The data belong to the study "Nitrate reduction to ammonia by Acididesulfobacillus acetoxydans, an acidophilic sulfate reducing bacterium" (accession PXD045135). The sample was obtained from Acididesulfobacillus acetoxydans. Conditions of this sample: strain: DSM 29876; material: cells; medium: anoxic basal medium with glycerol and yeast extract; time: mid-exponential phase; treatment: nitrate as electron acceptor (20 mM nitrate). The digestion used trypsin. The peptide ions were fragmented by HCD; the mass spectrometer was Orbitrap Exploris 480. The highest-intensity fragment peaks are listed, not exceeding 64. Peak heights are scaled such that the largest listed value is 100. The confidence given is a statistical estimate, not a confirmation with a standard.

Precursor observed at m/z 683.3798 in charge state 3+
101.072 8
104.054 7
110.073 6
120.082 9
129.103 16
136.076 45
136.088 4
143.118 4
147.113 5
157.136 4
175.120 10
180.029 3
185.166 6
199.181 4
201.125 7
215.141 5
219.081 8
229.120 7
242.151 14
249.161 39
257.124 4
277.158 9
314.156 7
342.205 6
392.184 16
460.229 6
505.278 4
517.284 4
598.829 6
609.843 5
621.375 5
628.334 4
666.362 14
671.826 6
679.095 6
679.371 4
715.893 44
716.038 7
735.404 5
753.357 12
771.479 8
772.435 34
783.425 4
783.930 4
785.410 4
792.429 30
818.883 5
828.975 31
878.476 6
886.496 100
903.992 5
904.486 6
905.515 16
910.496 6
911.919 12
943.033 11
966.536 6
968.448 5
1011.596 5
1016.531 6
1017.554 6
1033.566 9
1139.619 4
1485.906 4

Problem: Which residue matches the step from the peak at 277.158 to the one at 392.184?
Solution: The match is aspartate (D): gap 115.026, residue mass 115.027.

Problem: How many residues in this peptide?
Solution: Its length is 17 residues.

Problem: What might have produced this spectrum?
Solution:
1) YIDLIVNPEVRDVFVTR (almost certain, 99%)

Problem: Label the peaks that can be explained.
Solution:
immonium F	120.082
immonium Y	136.076
y1	175.120
internal-VT	201.125
internal-ID	229.120
a2	249.161
b2	277.158
internal-IDL	342.205
b3	392.184
y4-NH3	505.278
y5	621.375
y11++	666.362
y12++	715.893
y13++	772.435
y14++	828.975
b15-NH3++	878.476
y15++	886.496
b8-H2O	910.496
y16++	943.033
b10-NH3	1139.619

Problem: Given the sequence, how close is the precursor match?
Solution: Error +3.6 ppm vs. calculated m/z 683.3774.

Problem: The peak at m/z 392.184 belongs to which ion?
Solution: You are looking at b3 at m/z 392.184, which corresponds to the first 3 residues (YID), charge 1+.

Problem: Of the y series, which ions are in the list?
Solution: y1, y5, y11, y12, y13, y14, y15 and y16.

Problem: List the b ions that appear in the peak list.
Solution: b2 and b3.